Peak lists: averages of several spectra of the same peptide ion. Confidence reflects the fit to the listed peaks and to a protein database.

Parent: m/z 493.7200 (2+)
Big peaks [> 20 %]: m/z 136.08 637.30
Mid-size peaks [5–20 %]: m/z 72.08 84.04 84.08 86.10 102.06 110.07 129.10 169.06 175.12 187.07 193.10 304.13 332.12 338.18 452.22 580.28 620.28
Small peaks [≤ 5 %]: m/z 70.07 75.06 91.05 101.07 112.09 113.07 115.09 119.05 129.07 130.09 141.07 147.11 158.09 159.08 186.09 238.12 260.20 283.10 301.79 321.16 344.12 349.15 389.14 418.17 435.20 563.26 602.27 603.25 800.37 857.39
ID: EGYGQNYR
Assignment confidence: 0.99
Runners-up: -
Calculated monoisotopic mass: 985.4254 Da | Share of listed intensity explained: 73% | Residues the ladder does not order: none
Annotated peaks: 175.12 y1 +R | 338.18 y2 +Y | 452.22 y3 +N | 580.28 y4 +Q | 637.30 y5 +G | 800.37 y6 +Y | 857.39 y7 +G | 187.07 b2 +EG | 158.09 y1-NH3 | 321.16 y2-NH3 | 435.20 y3-NH3 | 563.26 y4-NH3 | 620.28 y5-NH3 | 169.06 b2-H2O | 332.12 b3-H2O | 389.14 b4-H2O | 102.06 a1 | 159.08 a2 | 186.09 GQ internal | 349.15 YGQ internal | 84.04 imm. E-H2O | 101.07 imm. Q | 112.09 imm. R-NH3 | 136.08 imm. Y

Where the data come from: The analysed material came from Escherichia coli. Fragmentation: HCD.